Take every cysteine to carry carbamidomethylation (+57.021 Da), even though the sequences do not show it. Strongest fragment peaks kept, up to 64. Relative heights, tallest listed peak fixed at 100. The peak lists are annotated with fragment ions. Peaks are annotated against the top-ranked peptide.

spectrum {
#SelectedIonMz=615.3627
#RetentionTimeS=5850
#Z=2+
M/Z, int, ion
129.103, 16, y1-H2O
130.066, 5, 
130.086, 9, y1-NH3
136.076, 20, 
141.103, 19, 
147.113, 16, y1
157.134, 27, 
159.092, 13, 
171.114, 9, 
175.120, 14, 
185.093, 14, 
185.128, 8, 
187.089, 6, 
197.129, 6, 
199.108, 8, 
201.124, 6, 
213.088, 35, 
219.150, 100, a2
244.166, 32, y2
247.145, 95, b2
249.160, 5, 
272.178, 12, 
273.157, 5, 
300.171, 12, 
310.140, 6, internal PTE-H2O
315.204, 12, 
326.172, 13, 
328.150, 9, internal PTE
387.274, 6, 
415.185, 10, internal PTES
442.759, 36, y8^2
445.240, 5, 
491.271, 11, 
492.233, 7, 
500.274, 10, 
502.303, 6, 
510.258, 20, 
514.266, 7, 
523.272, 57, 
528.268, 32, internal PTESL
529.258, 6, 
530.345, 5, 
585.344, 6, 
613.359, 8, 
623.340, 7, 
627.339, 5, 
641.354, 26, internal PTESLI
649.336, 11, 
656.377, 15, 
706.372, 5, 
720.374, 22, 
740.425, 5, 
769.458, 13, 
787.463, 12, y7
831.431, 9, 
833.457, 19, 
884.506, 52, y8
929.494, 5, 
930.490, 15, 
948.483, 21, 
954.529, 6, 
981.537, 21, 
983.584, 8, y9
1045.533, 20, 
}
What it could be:
#1 FVVPTESLIPK, probability 99%
Calculated mass: 1228.7067 Da
Explained intensity: 43%
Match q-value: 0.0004
Source protein: Bm8 interacting protein 2-11 (100463492, D5MTP2)
Position in protein: 102-112
Protein's organism: Bombyx mori
Neutral mass: 1228.711 Da

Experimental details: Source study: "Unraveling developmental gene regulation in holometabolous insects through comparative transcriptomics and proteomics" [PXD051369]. The sample is from Bombyx mori. Digestion: trypsin. How were the spectra acquired? On Orbitrap Exploris 480, using HCD.